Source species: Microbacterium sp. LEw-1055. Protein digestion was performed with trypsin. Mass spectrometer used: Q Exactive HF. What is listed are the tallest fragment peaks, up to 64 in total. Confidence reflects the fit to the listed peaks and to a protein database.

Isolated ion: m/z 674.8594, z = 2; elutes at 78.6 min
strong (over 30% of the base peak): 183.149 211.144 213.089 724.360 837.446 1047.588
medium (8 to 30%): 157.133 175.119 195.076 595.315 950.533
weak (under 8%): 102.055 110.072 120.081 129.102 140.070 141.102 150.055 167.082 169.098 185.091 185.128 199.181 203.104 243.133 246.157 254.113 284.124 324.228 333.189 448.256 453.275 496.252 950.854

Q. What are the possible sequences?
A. ETAPILEVYSAR
Confidence: 0.99

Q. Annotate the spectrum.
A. int(PI-CO) (183.149), y7 (837.446), y9 (1047.588), y6 (724.360), int(PI) (211.144), b2-H2O (213.089), y8 (950.533), y1 (175.119), a2 (203.104), int(PIL) (324.228), y3 (333.189), int(LE) (243.133), y4 (496.252), int(PILE) (453.275), b3-H2O (284.124), int(AP-CO) (141.102), int(AP) (169.098), a1 (102.055), y2 (246.157)

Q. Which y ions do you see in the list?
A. y1, y2, y3, y4, y6, y7, y8 and y9.

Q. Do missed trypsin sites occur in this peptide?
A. Zero.

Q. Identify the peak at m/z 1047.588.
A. m/z 1047.588 is identified as y9, representing the last 9 residues (PILEVYSAR), charge 1+.

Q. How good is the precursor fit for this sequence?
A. Error in ppm: +0.6 (calculated m/z 674.8590).